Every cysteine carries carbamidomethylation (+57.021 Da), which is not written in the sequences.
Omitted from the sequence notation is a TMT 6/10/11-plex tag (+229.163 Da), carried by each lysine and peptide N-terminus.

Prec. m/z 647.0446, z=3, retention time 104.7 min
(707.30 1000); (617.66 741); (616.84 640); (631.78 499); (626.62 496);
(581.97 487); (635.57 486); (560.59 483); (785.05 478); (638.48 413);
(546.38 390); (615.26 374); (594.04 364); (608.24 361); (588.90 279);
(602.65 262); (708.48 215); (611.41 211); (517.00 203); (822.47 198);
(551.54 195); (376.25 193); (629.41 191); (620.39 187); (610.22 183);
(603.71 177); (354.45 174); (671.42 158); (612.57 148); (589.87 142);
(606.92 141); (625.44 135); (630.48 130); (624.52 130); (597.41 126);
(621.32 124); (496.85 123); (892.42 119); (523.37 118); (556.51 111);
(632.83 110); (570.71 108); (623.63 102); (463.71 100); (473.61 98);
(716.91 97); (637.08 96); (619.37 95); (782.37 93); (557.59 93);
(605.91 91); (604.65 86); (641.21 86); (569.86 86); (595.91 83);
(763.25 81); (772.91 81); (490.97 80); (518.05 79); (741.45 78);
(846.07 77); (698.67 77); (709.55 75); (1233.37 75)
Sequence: RGVSQQFSLPSFK, 98%
Calculated monoisotopic mass: 1938.1093 Da; Bond coverage: 7 of 12; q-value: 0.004; Precursor neutral mass: 1938.112 Da
Fragment annotation:
mz,ion
376.25,y1
523.37,y2
610.22,y3
707.30,y4
354.45,y4^2
629.41,b4
517.00,b7^2
560.59,b8^2
616.84,b9^2
782.37,b12^2
611.41,b4-H2O
641.21,prec-H2O^3
708.48,y4 iso1

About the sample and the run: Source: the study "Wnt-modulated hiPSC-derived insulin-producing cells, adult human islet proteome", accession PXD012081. Sample from Homo sapiens. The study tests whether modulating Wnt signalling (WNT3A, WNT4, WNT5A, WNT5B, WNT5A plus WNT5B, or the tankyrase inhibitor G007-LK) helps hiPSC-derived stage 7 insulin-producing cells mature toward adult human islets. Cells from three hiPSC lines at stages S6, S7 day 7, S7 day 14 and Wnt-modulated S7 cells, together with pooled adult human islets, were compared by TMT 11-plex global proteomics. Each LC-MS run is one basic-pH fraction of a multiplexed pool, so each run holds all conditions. The sample: run type: fraction series; material: hiPSC-derived pancreatic endocrine cells and adult pancreatic islets (mixed in TMT pool); extract: basic pH reversed-phase peptide fraction. Digestion of the proteins employed trypsin. Instrument = Orbitrap Fusion; fragmentation = CID. Low-resolution MS/MS; allow 0.5 m/z on fragment masses.